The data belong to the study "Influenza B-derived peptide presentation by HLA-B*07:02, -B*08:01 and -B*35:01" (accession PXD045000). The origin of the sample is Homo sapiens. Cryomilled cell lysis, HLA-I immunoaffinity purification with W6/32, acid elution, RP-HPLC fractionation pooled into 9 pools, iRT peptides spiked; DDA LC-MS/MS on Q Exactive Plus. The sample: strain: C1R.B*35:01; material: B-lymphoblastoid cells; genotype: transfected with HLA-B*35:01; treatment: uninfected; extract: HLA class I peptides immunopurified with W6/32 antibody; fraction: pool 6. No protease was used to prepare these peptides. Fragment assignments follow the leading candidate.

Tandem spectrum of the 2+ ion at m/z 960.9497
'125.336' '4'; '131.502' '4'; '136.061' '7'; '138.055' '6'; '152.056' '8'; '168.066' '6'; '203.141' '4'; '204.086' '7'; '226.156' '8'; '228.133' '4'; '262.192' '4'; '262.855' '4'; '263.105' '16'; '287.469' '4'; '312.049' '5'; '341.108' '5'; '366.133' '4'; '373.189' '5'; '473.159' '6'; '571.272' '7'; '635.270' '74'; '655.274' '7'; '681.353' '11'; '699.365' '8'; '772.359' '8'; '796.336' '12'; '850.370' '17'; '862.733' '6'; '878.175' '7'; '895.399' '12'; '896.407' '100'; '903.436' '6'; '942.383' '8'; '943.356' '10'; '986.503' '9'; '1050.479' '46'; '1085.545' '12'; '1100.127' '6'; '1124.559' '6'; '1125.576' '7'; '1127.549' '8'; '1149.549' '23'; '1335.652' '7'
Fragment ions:
635.270 y5
850.370 y7
1050.479 y9
1149.549 y10
1335.652 y12
228.133 b2
772.359 b7
571.272 y5-CH4SO
1085.545 y10-CH4SO
895.399 y16-H2O 2+
655.274 b6-H2O
373.189 int. PKM(ox)
Possible peptides:
1. INEDNSVVSLSQPKM(ox)DE (prob. 90%)
Elemental formula: C78H129N21O33S; Precursor error: +3.4 ppm; Cleavages seen: 6 of 16; Order not shown by the fragments: I1-N2, E3-N5, S6-V7, S9-L10, S11-Q12, P13-E17